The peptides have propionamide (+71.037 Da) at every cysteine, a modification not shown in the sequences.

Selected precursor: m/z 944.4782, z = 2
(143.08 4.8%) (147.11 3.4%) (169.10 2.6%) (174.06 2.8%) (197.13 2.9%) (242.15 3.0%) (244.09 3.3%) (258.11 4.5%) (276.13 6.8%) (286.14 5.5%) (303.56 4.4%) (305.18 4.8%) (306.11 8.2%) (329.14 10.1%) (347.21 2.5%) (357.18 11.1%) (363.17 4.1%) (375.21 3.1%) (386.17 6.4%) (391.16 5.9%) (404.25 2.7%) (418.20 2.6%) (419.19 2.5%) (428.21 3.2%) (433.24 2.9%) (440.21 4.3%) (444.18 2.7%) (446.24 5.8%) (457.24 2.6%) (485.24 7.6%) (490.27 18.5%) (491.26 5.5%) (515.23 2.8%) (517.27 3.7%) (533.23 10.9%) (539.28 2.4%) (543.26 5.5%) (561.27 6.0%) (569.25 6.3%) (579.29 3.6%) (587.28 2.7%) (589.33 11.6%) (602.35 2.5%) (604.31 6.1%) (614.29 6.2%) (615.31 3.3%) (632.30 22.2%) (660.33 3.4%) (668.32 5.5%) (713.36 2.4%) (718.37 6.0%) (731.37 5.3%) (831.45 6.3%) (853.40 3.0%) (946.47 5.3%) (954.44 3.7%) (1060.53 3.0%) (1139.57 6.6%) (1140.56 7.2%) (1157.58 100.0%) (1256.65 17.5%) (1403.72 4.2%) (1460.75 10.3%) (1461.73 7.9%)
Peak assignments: y1 (147.11); y3 (305.18); y4 (433.24); y5 (490.27); y6 (589.33); y7 (718.37); y8 (831.45); y9 (946.47); y10 (1060.53); y11 (1157.58); y11^2 (579.29); y12 (1256.65); y13 (1403.72); y14 (1460.75); b2 (143.08); b3 (242.15); b4 (357.18); b5 (428.21); b6 (485.24); b7 (632.30); b8 (731.37); y11-18 (1139.57); y11-17 (1140.56); b7-18 (614.29); b8-18 (713.36); a6 (457.24); a7 (604.31); VP internal (197.13); DAG internal (244.09); AGF internal (276.13); AVD internal (286.14); DAGF internal (391.16); PNDL internal (440.21); PNDLQ(deam) internal (569.25); PNDLQ(deam)V internal (668.32)
Potential peptides:
- AAVDAGFVPNDLQ(deam)VGQTGK [0.99]
Theoretical neutral mass: 1886.9374 Da; Matched intensity: 72%; Cleavages seen: 16 of 18; Neutral mass: 1886.942 Da

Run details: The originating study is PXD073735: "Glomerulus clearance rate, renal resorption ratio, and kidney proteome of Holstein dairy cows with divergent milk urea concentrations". Biological source: Bos taurus. Recorded for this sample: strain: German Holstein; material: kidney cortex and medulla; medium: total mixed ration, 15% crude protein. Cleaved with trypsin. Run on Q Exactive HF.